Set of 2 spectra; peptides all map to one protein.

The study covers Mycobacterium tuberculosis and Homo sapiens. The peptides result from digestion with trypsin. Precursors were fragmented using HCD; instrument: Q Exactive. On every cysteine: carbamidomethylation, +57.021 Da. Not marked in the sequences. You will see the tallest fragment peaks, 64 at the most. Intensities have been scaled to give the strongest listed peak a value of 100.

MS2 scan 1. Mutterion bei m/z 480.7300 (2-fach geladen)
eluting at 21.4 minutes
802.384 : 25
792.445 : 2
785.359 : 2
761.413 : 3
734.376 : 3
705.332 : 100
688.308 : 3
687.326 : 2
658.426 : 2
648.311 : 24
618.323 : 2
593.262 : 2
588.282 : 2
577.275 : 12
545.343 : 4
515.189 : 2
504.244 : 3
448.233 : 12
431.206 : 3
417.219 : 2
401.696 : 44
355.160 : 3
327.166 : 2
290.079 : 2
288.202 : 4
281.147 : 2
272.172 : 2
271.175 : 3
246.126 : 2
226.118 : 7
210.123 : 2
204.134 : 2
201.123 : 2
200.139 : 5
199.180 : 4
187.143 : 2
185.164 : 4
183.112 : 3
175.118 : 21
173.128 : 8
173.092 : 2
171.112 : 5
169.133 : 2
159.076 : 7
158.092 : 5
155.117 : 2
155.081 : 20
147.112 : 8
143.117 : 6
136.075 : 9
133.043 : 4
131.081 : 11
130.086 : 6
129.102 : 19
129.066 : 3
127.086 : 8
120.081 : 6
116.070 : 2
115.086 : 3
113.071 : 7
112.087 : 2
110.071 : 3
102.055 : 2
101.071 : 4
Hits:
1. GTPGAECLR	99%
Peak identities: 101.071 -> internal GA-CO, 102.055 -> immonium E, 112.087 -> immonium R-NH3, 127.086 -> internal PG-CO, 129.066 -> internal GA, 131.081 -> a2, 133.043 -> immonium C(cam), 155.081 -> internal PG, 158.092 -> y1-NH3, 159.076 -> b2, 175.118 -> y1, 226.118 -> internal PGA, 271.175 -> y2-NH3, 288.202 -> y2, 290.079 -> internal EC, 327.166 -> internal TPGA, 355.160 -> internal PGAE, 401.696 -> y7++, 431.206 -> y3-NH3, 448.233 -> y3, 515.189 -> internal PGAEC, 577.275 -> y4, 648.311 -> y5, 687.326 -> y6-H2O, 688.308 -> y6-NH3, 705.332 -> y6, 785.359 -> y7-NH3, 802.384 -> y7

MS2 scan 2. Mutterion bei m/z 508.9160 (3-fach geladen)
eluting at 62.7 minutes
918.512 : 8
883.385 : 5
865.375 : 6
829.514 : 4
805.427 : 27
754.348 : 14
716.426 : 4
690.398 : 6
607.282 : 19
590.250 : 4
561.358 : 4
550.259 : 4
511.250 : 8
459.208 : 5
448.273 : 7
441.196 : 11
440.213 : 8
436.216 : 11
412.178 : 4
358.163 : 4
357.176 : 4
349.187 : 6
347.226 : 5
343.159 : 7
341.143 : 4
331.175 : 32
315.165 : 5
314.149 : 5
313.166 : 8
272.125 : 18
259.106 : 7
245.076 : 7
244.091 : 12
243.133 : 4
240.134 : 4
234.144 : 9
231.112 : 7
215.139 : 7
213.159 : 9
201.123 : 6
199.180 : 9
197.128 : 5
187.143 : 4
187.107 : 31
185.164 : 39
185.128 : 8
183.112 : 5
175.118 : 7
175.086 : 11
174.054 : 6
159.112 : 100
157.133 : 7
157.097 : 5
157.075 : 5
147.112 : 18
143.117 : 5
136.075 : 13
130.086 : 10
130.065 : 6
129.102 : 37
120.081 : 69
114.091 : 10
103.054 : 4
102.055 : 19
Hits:
1. SVVGDALEFGNSW[+15.9949]K	90%
Peak identities: 102.055 -> immonium E, 120.081 -> immonium F, 129.102 -> y1-H2O, 130.086 -> y1-NH3, 147.112 -> y1, 157.097 -> internal VG, 157.133 -> internal AL-CO, 159.112 -> a2, 185.128 -> internal AL, 187.107 -> b2, 215.139 -> internal LE-CO, 243.133 -> internal LE, 244.091 -> internal GDA, 272.125 -> internal VGD, 331.175 -> y2-H2O, 343.159 -> internal VGDA, 349.187 -> y2, 357.176 -> internal GDAL, 436.216 -> y3, 440.213 -> b5-H2O, 511.250 -> b6-H2O, 550.259 -> y4, 590.250 -> y5-NH3, 607.282 -> y5, 754.348 -> y6, 865.375 -> y7-H2O, 883.385 -> y7

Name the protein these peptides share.
Mucin-5B (MUC5B, Q9HC84, Homo sapiens).